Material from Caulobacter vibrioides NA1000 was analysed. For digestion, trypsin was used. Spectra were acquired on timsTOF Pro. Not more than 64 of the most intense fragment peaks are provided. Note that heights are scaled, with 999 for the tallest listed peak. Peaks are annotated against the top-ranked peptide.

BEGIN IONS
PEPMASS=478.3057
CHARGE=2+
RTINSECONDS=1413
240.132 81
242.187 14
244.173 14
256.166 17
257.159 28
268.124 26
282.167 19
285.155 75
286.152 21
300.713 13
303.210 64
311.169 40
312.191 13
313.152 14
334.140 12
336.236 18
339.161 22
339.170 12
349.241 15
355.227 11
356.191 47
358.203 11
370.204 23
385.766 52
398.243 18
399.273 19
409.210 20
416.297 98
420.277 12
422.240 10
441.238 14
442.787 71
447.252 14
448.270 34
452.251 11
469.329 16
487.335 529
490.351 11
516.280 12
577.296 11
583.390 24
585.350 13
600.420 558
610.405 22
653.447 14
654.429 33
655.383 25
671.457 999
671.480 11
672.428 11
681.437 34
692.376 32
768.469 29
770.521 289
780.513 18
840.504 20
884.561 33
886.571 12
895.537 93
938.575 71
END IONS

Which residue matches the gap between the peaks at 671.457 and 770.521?
The distance between the peaks is 99.064, which fits the residue mass of valine (V), 99.068.

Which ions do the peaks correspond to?
y(2) +KR at 303.210 | y(3) +L at 416.297 | y(4) +A at 487.335 | y(4)(2+) at 244.173 | y(5) +L at 600.420 | y(5)(2+) at 300.713 | y(6) +A at 671.457 | y(6)(2+) at 336.236 | y(7) +V at 770.521 | y(7)(2+) at 385.766 | y(8) +N at 884.561 | y(8)(2+) at 442.787 | b(3) +ANV at 285.155 | b(4) +A at 356.191 | y(3)-NH3 at 399.273 | y(5)-NH3 at 583.390 | y(6)-NH3 at 654.429 | b(3)-NH3 at 268.124 | b(4)-NH3 at 339.170 | b(5)-NH3 at 452.251 | a(3) at 257.159 | int(LK) at 242.187 | int(ALA) at 256.166

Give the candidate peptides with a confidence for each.
ANVALALKR [0.99]

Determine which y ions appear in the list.
y2, y3, y4, y5, y6, y7 and y8.

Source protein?
UTP--glucose-1-phosphate uridylyltransferase (CCNA_03752, A0A0H3CCD6), residues 273 to 281.

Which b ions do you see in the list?
b3 and b4.